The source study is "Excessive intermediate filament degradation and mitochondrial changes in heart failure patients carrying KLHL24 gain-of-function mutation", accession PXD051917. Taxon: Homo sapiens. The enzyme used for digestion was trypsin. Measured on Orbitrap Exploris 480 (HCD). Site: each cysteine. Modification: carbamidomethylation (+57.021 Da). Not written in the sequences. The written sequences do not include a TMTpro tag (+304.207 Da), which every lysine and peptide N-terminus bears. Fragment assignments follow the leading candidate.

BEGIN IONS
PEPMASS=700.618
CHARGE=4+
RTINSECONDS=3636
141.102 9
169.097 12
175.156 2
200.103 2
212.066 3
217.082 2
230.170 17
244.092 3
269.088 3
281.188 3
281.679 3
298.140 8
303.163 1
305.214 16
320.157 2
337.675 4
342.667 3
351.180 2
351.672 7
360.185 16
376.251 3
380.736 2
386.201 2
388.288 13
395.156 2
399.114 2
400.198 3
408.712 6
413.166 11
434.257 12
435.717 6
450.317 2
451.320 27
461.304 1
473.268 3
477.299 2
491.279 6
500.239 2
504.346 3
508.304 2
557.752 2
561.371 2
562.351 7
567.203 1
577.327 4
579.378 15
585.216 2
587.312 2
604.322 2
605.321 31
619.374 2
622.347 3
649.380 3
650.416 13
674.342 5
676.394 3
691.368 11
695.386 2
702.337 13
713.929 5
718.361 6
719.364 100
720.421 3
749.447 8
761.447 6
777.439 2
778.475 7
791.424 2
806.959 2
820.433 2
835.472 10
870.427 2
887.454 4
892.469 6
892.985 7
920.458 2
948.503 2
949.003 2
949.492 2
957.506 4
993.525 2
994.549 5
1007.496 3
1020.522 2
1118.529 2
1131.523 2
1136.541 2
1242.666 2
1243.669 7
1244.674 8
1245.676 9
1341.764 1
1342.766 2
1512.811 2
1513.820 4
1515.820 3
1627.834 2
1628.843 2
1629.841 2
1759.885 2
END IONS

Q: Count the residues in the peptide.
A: 18 residues long.

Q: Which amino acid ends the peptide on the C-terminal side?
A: Lysine (K).

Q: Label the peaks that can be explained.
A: {"y1": 451.320, "y2": 579.378, "y3": 650.416, "y4": 778.475, "y6": 994.549, "y7++": 713.929, "y8++": 749.447, "y9++": 806.959, "y10++": 835.472, "b1": 434.257, "b2": 491.279, "b3": 605.321, "b4": 719.364, "b6": 887.454, "y2-H2O": 561.371, "y2-NH3": 562.351, "y2-NH3++": 281.679, "y4-NH3": 761.447, "y12-NH3++": 948.503, "b2-H2O": 473.268, "b3-H2O": 587.312, "b4-NH3": 702.337, "b6-NH3": 870.427, "a3": 577.327, "a4": 691.368, "int PA-CO": 141.102, "int PA": 169.097, "int QA": 200.103, "int TD": 217.082, "int EN": 244.092, "int PAE": 298.140, "int AK": 504.346, "int DAK": 619.374, "int KTD": 649.380, "int GDAK": 676.394, "int DAKT": 720.421, "int KTDQ": 777.439, "intact tag": 305.214, "y12-NH3++ iso1": 949.003}

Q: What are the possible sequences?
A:
1) EGNNPAENGDAKTDQAQK [90%]